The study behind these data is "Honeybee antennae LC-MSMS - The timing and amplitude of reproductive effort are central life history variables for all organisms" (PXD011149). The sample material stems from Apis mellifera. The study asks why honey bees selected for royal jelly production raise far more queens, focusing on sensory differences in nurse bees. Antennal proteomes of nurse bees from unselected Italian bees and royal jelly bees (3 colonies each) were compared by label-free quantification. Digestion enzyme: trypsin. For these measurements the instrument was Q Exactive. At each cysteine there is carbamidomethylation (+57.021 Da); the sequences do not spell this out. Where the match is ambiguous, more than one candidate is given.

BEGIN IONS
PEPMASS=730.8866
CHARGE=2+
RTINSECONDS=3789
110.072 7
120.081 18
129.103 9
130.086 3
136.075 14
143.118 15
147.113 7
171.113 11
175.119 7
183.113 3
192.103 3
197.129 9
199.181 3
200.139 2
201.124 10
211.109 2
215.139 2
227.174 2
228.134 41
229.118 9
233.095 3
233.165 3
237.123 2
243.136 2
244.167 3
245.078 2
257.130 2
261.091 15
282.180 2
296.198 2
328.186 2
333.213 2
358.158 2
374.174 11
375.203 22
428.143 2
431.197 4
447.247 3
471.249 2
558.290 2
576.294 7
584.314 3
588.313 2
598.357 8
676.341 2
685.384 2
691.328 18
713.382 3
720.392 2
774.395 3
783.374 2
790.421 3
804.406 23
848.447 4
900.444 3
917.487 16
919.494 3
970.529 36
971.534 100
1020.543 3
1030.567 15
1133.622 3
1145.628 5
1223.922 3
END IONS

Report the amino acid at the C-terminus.
Residue: lysine (K).

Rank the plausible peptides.
1. AVMELLIDENSVK (confidence 0.99)

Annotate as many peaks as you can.
129.10 → y1-18
130.09 → y1-17
143.12 → a2
147.11 → y1
171.11 → b2
333.21 → y3
358.16 → internal IDE
374.17 → internal MEL
431.20 → b4
558.29 → y5-18
576.29 → y5
691.33 → y6
804.41 → y7
917.49 → y8
1030.57 → y9

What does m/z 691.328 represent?
The ion observed at m/z 691.328 is y6. It represents the last 6 residues (DENSVK), charge 1+.